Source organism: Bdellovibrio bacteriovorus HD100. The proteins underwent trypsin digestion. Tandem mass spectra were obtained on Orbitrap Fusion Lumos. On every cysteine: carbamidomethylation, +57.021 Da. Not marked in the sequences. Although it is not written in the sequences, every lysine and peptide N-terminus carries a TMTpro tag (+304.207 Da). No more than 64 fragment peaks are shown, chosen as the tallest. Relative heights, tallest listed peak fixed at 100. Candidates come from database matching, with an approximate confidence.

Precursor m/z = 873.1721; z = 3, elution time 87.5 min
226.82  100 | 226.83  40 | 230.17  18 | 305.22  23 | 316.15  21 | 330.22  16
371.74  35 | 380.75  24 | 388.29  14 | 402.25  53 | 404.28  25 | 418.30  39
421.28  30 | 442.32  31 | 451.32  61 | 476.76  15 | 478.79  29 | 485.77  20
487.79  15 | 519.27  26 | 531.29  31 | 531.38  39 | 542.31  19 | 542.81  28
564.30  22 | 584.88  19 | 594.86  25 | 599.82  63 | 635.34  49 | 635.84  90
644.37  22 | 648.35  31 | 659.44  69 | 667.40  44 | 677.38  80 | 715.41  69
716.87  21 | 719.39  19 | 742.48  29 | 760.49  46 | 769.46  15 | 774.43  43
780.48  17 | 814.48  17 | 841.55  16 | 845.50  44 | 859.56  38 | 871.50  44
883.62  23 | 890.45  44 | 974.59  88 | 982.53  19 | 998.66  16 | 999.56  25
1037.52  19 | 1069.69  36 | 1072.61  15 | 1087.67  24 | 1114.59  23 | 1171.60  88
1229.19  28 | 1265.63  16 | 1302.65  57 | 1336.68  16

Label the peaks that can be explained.
451.32 [y1 +K], 883.62 [y2 +K], 442.32 [y2^2+], 998.66 [y3 +D], 1069.69 [y4 +A], 584.88 [y5^2+ +V], 404.28 [b1 +V], 648.35 [b3 +ED], 719.39 [b4 +A], 890.45 [b6 +GN], 1037.52 [b7 +F], 1265.63 [b9 +LD], 1336.68 [b10 +A], 305.22 [cleaved tag]

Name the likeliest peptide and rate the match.
VEDAGNFLDALVADKK
Reliability: 0.99